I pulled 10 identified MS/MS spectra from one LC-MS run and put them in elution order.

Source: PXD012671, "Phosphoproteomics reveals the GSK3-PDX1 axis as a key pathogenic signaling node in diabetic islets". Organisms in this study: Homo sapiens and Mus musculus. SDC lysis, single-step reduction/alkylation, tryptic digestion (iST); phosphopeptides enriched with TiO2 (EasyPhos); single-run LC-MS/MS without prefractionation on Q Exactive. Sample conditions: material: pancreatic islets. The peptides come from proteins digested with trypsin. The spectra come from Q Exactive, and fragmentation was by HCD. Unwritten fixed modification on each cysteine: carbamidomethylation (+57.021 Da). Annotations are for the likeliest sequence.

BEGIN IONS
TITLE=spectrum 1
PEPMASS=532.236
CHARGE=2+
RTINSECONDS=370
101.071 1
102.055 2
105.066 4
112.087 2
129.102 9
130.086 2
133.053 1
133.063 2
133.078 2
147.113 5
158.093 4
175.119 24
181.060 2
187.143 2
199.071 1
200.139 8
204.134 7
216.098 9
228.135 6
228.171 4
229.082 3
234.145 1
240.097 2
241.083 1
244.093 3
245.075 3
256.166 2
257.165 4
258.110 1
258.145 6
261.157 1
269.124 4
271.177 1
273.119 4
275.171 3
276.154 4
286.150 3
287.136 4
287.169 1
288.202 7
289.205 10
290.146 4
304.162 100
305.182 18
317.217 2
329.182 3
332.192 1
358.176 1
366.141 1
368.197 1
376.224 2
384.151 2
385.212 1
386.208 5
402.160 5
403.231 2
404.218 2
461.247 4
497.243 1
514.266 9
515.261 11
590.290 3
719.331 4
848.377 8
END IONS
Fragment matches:
- 101.071: imm Q
- 102.055: imm E
- 112.087: imm R-NH3
- 158.093: y1-NH3
- 175.119: y1
- 199.071: b2-NH3
- 216.098: b2
- 286.150: y2-NH3
- 287.136: y5-NH3++
- 461.247: y4
- 590.290: y5
- 719.331: y6
- 848.377: y7
ID: SQEEEGTQR
Probability: 99%
Alternative assignments: none

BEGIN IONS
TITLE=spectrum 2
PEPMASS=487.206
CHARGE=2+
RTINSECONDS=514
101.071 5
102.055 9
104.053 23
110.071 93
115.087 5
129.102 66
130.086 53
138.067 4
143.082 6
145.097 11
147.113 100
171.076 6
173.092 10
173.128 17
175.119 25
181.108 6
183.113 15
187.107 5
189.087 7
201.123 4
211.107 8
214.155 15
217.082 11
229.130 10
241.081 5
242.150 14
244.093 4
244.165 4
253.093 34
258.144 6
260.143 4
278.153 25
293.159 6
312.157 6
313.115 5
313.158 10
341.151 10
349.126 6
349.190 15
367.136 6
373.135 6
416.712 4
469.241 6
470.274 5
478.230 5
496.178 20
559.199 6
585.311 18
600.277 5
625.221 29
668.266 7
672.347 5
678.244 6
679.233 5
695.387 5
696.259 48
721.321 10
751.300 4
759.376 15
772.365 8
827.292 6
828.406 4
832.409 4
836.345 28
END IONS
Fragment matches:
- 102.055: imm E
- 104.053: imm M
- 110.071: imm H
- 129.102: y1-H2O
- 130.086: y1-NH3
- 147.113: y1
- 244.093: int(NE)
- 253.093: b2
- 260.143: y2-H2O
- 278.153: y2
- 313.115: b5++
- 349.126: b3-H2O
- 349.190: y3
- 367.136: b3
- 373.135: int(NEE)
- 478.230: y4
- 496.178: b4
- 625.221: b5
- 668.266: a6
- 678.244: b6-H2O
- 679.233: b6-NH3
- 696.259: b6
- 721.321: y6
- 827.292: b7
- 836.345: y7
ID: HDNEEAMK
Probability: 99%
Alternative assignments: none

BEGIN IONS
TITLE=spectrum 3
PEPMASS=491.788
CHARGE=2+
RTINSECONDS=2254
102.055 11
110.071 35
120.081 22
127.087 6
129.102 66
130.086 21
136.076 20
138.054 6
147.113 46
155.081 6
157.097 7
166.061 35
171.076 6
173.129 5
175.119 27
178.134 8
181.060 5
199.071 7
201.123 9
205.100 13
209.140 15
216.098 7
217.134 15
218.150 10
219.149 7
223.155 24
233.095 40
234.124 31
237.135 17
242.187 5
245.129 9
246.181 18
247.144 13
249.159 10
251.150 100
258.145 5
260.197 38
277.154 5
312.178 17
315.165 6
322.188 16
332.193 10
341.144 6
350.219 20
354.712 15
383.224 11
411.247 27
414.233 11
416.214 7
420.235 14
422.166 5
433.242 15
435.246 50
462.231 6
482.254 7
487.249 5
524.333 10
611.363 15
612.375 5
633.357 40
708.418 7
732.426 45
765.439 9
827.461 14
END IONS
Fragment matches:
- 110.071: imm H
- 129.102: y1-H2O
- 130.086: y1-NH3
- 147.113: y1
- 201.123: y2-NH3
- 209.140: int(HV-CO)
- 216.098: int(TN)
- 218.150: y2
- 223.155: a2
- 237.135: int(HV)
- 251.150: b2
- 315.165: y3-NH3
- 332.193: y3
- 350.219: b3
- 416.214: y4-NH3
- 433.242: y4
- 435.246: y8++
- 633.357: y6
- 732.426: y7
ID: LHVSITNAK
Probability: 99%
Alternative assignments: none

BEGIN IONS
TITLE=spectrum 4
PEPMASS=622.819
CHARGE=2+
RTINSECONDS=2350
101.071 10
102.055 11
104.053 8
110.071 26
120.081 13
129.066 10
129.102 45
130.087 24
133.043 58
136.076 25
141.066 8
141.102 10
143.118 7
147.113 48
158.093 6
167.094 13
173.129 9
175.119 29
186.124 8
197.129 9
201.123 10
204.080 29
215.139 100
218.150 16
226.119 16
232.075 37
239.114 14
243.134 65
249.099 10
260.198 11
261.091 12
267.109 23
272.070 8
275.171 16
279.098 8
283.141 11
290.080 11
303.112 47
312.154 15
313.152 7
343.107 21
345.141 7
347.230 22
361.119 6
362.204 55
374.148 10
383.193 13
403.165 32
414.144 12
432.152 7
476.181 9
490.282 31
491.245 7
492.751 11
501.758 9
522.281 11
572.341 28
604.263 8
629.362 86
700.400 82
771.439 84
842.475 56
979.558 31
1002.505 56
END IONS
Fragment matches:
- 101.071: imm Q
- 102.055: imm E
- 129.066: int(AG)
- 129.102: y1-H2O
- 130.087: y1-NH3
- 133.043: imm C(cam)
- 147.113: y1
- 173.129: int(SL-CO)
- 201.123: int(SL)
- 204.080: int(CA-CO)
- 215.139: a2
- 226.119: int(PQ)
- 232.075: int(CA)
- 243.134: b2
- 260.198: y2
- 272.070: int(EC-H2O)
- 283.141: int(GPQ)
- 290.080: int(EC)
- 303.112: int(CAA)
- 313.152: int(PQS)
- 343.107: int(ECA-H2O)
- 347.230: y3
- 361.119: int(ECA)
- 374.148: int(CAAA)
- 403.165: b3
- 432.152: int(ECAA)
- 492.751: y10-H2O++
- 501.758: y10++
- 572.341: y5
- 629.362: y6
- 700.400: y7
- 771.439: y8
- 842.475: y9
- 1002.505: y10
ID: LECAAAGPQSLK
Probability: 99%
Alternative assignments: none

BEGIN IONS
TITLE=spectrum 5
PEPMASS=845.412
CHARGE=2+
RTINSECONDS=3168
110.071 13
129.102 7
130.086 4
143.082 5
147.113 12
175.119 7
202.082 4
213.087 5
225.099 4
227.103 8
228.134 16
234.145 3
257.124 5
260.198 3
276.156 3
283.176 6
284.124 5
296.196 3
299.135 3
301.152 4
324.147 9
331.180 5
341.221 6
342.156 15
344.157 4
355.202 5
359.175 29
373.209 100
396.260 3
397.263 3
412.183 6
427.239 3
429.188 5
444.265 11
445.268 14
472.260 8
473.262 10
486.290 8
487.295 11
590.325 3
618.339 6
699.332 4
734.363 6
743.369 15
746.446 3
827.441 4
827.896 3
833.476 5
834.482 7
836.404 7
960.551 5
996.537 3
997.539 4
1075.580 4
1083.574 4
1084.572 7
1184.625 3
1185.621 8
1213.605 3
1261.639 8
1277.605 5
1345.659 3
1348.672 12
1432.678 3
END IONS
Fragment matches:
- 110.071: imm H
- 175.119: y1
- 324.147: b3-H2O
- 342.156: b3
- 429.188: b4
- 590.325: y6
- 734.363: y15-H2O++
- 743.369: y15++
- 836.404: prec-H2O++
- 960.551: y10
- 1075.580: y11
- 1261.639: y13
- 1348.672: y14
ID: GFHSGEDSGLITTAAAR
Probability: 90%
Alternative assignments: none

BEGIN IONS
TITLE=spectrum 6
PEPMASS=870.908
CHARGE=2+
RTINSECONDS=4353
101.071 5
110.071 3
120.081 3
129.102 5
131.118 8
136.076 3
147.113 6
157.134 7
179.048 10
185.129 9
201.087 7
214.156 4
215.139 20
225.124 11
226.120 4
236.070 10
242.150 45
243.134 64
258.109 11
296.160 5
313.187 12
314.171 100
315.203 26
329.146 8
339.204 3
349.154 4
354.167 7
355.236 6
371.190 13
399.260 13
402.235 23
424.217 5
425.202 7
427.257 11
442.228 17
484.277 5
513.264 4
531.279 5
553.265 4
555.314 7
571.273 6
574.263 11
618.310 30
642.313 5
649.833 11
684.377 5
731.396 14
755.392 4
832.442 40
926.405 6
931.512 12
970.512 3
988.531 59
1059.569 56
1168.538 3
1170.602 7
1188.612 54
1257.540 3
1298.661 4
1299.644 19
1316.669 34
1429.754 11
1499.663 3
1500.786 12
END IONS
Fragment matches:
- 101.071: imm Q
- 110.071: imm H
- 179.048: y1
- 214.156: a2
- 225.124: b2-NH3
- 236.070: y2
- 242.150: b2
- 349.154: y3
- 355.236: b3
- 484.277: b4
- 555.314: b5
- 574.263: y5
- 1257.540: y11
- 1499.663: y13
ID: IQLEASEQHMPQLGC
Probability: 90%
Alternative assignments: none

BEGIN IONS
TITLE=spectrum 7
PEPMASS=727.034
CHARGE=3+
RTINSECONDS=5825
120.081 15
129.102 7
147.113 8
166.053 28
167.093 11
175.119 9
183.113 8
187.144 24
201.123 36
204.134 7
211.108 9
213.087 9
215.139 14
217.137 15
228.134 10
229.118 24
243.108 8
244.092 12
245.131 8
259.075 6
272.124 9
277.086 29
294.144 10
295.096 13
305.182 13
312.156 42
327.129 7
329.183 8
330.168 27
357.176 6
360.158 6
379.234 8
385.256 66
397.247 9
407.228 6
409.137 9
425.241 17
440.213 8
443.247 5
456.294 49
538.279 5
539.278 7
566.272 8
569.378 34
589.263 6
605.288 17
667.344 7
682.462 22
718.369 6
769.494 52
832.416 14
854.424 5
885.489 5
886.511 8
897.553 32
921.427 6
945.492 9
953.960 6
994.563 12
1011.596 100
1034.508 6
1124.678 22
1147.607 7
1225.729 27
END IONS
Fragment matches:
- 120.081: imm F
- 129.102: y1-H2O
- 147.113: y1
- 187.144: a2
- 215.139: b2
- 294.144: y6-H2O++
- 605.288: y6
- 718.369: y7
- 832.416: y8
- 945.492: y9
ID: ITGSIADGTDGFVINLGQGTDK
Probability: 90%
Alternative assignments: none

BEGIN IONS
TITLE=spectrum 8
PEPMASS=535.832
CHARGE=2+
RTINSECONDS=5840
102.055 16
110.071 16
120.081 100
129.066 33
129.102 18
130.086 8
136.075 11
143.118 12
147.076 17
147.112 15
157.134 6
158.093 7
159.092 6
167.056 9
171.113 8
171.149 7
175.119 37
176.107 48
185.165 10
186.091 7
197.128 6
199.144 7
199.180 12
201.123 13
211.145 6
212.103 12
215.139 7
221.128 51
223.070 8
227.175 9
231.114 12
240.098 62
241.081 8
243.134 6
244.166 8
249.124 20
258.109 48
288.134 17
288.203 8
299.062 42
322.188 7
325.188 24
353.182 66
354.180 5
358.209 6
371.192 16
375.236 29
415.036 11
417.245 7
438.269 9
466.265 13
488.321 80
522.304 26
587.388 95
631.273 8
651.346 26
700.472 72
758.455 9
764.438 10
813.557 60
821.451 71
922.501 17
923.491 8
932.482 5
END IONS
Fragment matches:
- 102.055: a1
- 158.093: y1-NH3
- 175.119: y1
- 199.180: int(LL-CO)
- 201.123: int(LS)
- 227.175: int(LL)
- 240.098: b2-H2O
- 241.081: b2-NH3
- 258.109: b2
- 288.203: y2
- 353.182: b3-H2O
- 358.209: y3-NH3
- 371.192: b3
- 375.236: y3
- 466.265: b4-H2O
- 488.321: y4
- 587.388: y5
- 700.472: y6
- 813.557: y7
ID: EQLLVLSLR
Probability: 99%
Alternative assignments: none
Probably mixed in: FTGLESIFR/2 at m/z 535.29, with b2 249.124, y2 322.188, y4 522.304, y5 651.346, y7 821.451, y8 922.501

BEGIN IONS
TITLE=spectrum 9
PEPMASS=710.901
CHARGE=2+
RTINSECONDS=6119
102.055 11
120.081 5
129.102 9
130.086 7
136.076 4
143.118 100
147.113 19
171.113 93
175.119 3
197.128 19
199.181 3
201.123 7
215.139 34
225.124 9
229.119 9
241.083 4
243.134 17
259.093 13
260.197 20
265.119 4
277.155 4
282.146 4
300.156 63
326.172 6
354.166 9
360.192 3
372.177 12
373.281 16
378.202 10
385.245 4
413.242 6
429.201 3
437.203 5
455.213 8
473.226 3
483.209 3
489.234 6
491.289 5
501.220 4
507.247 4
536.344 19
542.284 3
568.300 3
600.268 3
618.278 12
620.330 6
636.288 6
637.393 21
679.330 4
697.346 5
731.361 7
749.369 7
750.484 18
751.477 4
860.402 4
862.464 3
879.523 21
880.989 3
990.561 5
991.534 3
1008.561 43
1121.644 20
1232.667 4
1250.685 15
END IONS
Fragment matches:
- 102.055: imm E
- 129.102: y1-H2O
- 130.086: y1-NH3
- 136.076: imm Y
- 143.118: a2
- 147.113: y1
- 171.113: b2
- 197.128: int(LT-H2O)
- 201.123: int(VE-CO)
- 215.139: int(LT)
- 225.124: int(EI-H2O)
- 229.119: int(VE)
- 241.083: int(EE-H2O)
- 243.134: int(EI)
- 259.093: int(EE)
- 260.197: y2
- 265.119: int(TY)
- 277.155: int(YI)
- 282.146: b3-H2O
- 300.156: b3
- 354.166: int(EIE-H2O)
- 360.192: int(LTY-H2O)
- 372.177: int(EIE)
- 373.281: y3
- 378.202: int(LTY)
- 385.245: a4
- 413.242: b4
- 473.226: int(EELT)
- 491.289: int(LTYI)
- 501.220: int(EIEE)
- 507.247: int(ELTY)
- 536.344: y4
- 542.284: b5
- 637.393: y5
- 750.484: y6
- 879.523: y7
- 990.561: y8-H2O
- 991.534: y8-NH3
- 1008.561: y8
- 1121.644: y9
- 1232.667: y10-H2O
- 1250.685: y10
ID: AVEIEELTYIIK
Probability: 99%
Alternative assignments: none

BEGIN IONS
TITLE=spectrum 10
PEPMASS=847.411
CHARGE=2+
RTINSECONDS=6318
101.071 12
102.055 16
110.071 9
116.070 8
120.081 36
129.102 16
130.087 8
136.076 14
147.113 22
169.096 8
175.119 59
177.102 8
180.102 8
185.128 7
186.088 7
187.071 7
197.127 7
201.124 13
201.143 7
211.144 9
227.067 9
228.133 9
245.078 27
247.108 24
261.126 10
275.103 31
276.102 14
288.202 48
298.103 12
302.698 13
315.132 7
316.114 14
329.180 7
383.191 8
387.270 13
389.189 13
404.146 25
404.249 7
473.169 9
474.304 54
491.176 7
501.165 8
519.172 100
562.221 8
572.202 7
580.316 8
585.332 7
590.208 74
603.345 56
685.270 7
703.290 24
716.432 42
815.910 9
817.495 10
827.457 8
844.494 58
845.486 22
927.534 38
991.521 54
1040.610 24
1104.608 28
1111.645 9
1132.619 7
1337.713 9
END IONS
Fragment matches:
- 101.071: imm Q
- 102.055: imm E
- 136.076: imm Y
- 175.119: y1
- 185.128: int(AL)
- 187.071: int(DA)
- 227.067: int(ED-H2O)
- 245.078: int(ED)
- 247.108: a2
- 261.126: int(LM[Oxidation])
- 275.103: b2
- 276.102: int(M[Oxidation]Q)
- 288.202: y2
- 298.103: int(EDA-H2O)
- 316.114: int(EDA)
- 387.270: y3
- 404.146: b3
- 474.304: y4
- 491.176: a4
- 501.165: b4-H2O
- 519.172: b4
- 572.202: b5-H2O
- 585.332: y5-H2O
- 590.208: b5
- 603.345: y5
- 703.290: b6
- 716.432: y6
- 827.457: y7-NH3
- 844.494: y7
- 991.521: y8
- 1040.610: y9-CH4SO
- 1104.608: y9
- 1111.645: y10-CH4SO
ID: [Gln->pyro-Glu]-QYEDALM[Oxidation]QLESVLR
Probability: 99%
Alternative assignments: none